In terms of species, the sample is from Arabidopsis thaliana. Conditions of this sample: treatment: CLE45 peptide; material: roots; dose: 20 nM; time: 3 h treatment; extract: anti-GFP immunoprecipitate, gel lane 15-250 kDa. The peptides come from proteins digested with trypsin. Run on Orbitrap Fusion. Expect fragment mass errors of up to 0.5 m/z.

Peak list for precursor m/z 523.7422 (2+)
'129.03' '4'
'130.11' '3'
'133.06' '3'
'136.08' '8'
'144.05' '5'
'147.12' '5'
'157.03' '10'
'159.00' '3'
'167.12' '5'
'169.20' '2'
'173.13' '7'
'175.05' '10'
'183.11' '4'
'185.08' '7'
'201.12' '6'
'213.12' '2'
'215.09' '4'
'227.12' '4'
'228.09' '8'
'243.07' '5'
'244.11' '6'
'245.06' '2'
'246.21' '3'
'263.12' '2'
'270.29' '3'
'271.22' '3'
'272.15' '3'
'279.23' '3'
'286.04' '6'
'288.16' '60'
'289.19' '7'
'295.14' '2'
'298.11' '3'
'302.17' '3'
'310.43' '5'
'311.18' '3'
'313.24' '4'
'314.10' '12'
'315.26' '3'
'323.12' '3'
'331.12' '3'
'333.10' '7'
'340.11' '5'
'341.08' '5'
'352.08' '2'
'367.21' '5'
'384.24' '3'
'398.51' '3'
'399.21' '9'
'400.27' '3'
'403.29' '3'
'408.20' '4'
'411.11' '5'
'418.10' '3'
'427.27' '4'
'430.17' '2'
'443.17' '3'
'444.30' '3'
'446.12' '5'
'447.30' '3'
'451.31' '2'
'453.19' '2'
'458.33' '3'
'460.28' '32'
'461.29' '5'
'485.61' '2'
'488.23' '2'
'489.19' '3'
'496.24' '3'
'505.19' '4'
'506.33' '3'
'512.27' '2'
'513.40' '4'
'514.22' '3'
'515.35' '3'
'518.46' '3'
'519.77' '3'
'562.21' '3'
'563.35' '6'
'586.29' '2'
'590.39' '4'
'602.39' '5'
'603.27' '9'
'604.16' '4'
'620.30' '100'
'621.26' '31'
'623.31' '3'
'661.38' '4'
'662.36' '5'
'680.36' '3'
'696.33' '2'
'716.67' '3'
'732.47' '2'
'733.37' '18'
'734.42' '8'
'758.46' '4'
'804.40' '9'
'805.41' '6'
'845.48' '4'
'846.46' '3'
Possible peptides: {"[Gln->pyro-Glu]-QMAIC[Carbamidomethyl]GDLR": "firm, 99%"}
Modifications: cyclisation to pyroglutamate on the N-terminus and carbamidomethylation on C5 | Chemical formula: C42H71N13O14S2 | Monoisotopic mass: 1045.4685 Da | Precursor error: +1.3 ppm | Share of listed intensity explained: 53% | Cleavages seen: 7 of 8 | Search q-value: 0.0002 | Residues the ladder does not order: Q1-M2
Peak labels: 175.05: y1; 288.16: y2; 403.29: y3; 460.28: y4; 620.30: y5; 733.37: y6; 804.40: y7; 243.07: b2; 314.10: b3; 427.27: b4; 157.03: y1-H2O; 603.27: y5-NH3; 215.09: a2; 399.21: a4; 461.29: y4 isotope; 604.16: y5-NH3 isotope; 621.26: y5 isotope; 734.42: y6 isotope; 805.41: y7 isotope